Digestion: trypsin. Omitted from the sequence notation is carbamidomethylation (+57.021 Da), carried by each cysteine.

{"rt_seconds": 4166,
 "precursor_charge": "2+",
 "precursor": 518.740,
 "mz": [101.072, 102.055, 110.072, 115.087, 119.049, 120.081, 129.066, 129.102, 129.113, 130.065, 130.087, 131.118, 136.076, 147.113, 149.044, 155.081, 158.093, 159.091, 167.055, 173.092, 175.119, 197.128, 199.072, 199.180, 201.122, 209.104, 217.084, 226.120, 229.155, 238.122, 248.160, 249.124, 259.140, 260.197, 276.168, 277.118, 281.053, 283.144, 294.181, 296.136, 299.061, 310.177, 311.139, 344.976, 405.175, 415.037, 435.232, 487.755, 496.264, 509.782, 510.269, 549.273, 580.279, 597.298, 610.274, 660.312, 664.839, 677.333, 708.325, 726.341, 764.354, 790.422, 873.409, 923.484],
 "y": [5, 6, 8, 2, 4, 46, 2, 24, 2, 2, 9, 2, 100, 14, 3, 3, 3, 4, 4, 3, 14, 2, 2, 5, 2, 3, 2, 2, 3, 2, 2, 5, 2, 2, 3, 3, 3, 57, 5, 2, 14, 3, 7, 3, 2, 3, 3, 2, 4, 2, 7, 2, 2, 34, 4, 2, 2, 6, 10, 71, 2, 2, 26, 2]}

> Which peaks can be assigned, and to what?
175.119,y(1) +R
276.168,y(2) +T
510.269,y(4) +SF
597.298,y(5) +S
726.341,y(6) +E
873.409,y(7) +F
311.139,b(2) +YF
158.093,y(1)-NH3
259.140,y(2)-NH3
580.279,y(5)-NH3
708.325,y(6)-H2O
283.144,a(2)
199.072,int. ES-H2O
217.084,int. ES
249.124,int. FT
277.118,int. FE
102.055,immonium E
120.081,immonium F
129.113,immonium R
136.076,immonium Y

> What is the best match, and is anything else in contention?
1. YFESSFTR (99%)

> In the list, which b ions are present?
b2.

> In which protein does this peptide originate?
Macrophage mannose receptor 1 (Mrc1, Q61830), residues 1246 to 1253.

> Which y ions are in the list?
y1, y2, y4, y5, y6 and y7.